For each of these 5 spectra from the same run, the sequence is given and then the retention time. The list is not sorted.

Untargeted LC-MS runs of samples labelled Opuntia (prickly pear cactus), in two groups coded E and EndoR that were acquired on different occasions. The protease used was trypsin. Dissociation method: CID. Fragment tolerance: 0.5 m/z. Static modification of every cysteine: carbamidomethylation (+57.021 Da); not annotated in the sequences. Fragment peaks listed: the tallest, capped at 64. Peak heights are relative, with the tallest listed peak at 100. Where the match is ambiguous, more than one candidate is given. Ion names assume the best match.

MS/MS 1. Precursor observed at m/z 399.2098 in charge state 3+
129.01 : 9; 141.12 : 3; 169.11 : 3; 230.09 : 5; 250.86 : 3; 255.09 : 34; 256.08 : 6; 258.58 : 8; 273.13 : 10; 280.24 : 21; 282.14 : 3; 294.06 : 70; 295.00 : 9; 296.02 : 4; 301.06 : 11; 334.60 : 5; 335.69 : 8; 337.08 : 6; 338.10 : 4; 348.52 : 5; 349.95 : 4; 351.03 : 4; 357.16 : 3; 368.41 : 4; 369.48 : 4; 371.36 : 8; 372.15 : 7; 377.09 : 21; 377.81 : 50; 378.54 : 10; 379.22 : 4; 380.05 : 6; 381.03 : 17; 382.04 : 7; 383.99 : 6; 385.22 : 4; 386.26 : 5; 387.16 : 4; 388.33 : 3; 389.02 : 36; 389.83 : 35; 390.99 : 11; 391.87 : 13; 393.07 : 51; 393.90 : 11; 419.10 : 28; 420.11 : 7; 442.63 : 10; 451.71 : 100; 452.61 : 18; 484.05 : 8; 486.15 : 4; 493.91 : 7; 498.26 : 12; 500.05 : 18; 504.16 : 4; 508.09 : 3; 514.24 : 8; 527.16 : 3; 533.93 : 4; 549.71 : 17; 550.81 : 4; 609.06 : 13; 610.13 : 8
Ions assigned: 294.06 is y_2, 508.09 is y_4, 609.06 is y_5, 389.02 is y_7^2, 549.71 is y_10^2, 169.11 is b_2, 282.14 is b_3, 419.10 is b_4, 451.71 is b_9^2, 129.01 is y_1-H2O, 498.26 is b_5-H2O, 442.63 is b_9-H2O^2, 393.07 is prec-H2O^3, 420.11 is b_4 M+1
Best hit: PAIHPATVDM[Oxidation]K - very high
RT (min): 21.3

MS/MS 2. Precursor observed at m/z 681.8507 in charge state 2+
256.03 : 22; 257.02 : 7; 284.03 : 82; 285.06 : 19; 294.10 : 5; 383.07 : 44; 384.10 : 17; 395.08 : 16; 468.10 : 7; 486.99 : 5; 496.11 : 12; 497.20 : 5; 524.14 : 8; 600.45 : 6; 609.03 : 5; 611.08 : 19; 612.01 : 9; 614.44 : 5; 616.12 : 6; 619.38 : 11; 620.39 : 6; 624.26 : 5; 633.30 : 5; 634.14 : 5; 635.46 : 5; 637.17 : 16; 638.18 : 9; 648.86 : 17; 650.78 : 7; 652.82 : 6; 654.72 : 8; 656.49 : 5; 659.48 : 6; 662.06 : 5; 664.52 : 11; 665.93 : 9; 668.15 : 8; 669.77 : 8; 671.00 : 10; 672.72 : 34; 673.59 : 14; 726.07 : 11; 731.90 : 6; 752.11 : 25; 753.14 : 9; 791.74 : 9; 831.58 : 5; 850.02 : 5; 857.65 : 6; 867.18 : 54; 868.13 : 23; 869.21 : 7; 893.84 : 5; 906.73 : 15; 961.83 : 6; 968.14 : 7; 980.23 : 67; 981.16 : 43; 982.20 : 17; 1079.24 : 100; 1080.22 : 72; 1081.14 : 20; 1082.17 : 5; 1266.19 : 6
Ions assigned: 294.10 is y_2, 395.08 is y_3, 524.14 is y_4, 637.17 is y_5, 752.11 is y_6, 867.18 is y_7, 980.23 is y_8, 1079.24 is y_9, 633.30 is y_10^2, 284.03 is b_2, 383.07 is b_3, 496.11 is b_4, 611.08 is b_5, 726.07 is b_6, 968.14 is b_8, 256.03 is a_2, 468.10 is a_4, 672.72 is prec-H2O^2, 497.20 is b_4 M+1, 612.01 is b_5 M+1, 638.18 is y_5 M+1, 753.14 is y_6 M+1, 868.13 is y_7 M+1, 981.16 is y_8 M+1, 1080.22 is y_9 M+1
Best hit: PWVIDDLETFK - very high
RT (min): 73.7

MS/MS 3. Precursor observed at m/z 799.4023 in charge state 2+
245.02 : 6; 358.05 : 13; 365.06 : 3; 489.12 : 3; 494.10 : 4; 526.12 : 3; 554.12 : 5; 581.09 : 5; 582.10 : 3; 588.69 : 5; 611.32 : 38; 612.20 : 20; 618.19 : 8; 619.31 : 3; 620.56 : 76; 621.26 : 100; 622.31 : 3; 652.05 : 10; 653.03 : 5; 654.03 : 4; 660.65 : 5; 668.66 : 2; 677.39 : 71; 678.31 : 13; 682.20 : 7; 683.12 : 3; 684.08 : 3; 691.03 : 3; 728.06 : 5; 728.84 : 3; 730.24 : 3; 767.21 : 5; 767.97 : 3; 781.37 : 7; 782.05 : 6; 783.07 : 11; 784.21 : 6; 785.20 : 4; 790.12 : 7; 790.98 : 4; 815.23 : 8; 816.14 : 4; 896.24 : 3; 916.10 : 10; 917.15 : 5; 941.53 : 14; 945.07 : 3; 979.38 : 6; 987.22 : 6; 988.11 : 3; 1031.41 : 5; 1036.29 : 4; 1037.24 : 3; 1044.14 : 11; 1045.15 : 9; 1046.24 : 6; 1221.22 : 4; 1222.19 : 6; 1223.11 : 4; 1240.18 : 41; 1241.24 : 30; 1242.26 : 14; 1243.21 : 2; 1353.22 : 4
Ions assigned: 365.06 is y_3, 581.09 is y_5, 728.06 is y_6, 815.23 is y_7, 916.10 is y_8, 987.22 is y_9, 1044.14 is y_10, 1240.18 is y_12, 621.26 is y_12^2, 677.39 is y_13^2, 245.02 is b_2, 358.05 is b_3, 554.12 is b_5, 611.32 is b_6, 682.20 is b_7, 783.07 is b_8, 526.12 is a_5, 582.10 is y_5 M+1, 612.20 is b_6 M+1, 683.12 is b_7 M+1, 784.21 is b_8 M+1, 816.14 is y_7 M+1, 917.15 is y_8 M+1, 988.11 is y_9 M+1, 1045.15 is y_10 M+1, 1241.24 is y_12 M+1
Best hit: MILPVGATSFSEAM[Oxidation]K - very high
RT (min): 58.0

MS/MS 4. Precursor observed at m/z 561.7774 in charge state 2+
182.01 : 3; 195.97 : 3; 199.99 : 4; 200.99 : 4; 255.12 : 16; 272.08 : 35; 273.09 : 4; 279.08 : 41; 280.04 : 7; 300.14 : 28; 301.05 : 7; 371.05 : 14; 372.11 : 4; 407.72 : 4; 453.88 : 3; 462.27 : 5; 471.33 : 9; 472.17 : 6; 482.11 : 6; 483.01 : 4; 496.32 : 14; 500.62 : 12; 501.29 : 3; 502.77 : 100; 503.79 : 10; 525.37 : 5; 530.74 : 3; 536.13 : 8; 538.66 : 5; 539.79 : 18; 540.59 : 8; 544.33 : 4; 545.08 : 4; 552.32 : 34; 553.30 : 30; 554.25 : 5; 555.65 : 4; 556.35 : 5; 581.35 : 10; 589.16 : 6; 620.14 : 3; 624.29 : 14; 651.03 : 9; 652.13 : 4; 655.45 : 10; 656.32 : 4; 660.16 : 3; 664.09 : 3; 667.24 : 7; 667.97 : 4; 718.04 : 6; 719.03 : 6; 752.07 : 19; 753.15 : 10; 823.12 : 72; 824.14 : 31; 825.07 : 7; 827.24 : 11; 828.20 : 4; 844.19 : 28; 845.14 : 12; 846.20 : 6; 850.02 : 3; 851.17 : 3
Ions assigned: 182.01 is y_1, 279.08 is y_2, 536.13 is y_4, 651.03 is y_5, 752.07 is y_6, 823.12 is y_7, 300.14 is b_2, 371.05 is b_3, 844.19 is b_7, 471.33 is b_8^2, 827.24 is b_7-NH3, 272.08 is a_2, 552.32 is prec-H2O^2, 372.11 is b_3 M+1, 652.13 is y_5 M+1, 753.15 is y_6 M+1, 824.14 is y_7 M+1, 828.20 is b_7-NH3 M+1, 845.14 is b_7 M+1
Best hit: WLATDKEPY - very high
RT (min): 41.7

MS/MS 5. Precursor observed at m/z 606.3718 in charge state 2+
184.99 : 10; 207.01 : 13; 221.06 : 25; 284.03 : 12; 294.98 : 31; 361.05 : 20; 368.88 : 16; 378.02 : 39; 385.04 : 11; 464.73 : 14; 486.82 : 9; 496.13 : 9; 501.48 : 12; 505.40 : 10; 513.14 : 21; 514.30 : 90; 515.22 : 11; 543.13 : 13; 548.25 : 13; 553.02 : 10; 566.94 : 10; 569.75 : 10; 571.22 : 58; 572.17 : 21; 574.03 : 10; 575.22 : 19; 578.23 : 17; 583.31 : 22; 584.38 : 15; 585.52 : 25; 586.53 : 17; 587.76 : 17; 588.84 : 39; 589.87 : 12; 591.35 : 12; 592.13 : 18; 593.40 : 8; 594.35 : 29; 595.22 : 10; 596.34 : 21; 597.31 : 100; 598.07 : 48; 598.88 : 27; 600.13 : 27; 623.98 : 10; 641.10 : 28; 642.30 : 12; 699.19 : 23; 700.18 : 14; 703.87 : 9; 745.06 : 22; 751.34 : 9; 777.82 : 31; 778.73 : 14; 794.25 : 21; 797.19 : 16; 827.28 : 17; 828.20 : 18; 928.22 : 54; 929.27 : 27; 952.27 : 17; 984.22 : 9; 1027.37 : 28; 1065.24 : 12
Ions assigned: 361.05 is y_3, 571.22 is y_5, 699.19 is y_6, 827.28 is y_7, 928.22 is y_8, 464.73 is y_8^2, 1027.37 is y_9, 514.30 is y_9^2, 184.99 is b_2, 284.03 is b_3, 385.04 is b_4, 513.14 is b_5, 641.10 is b_6, 952.27 is b_9, 597.31 is prec-H2O^2, 572.17 is y_5 M+1, 929.27 is y_8 M+1
Best hit: ALVTQQPLTLK - very high
RT (min): 44.4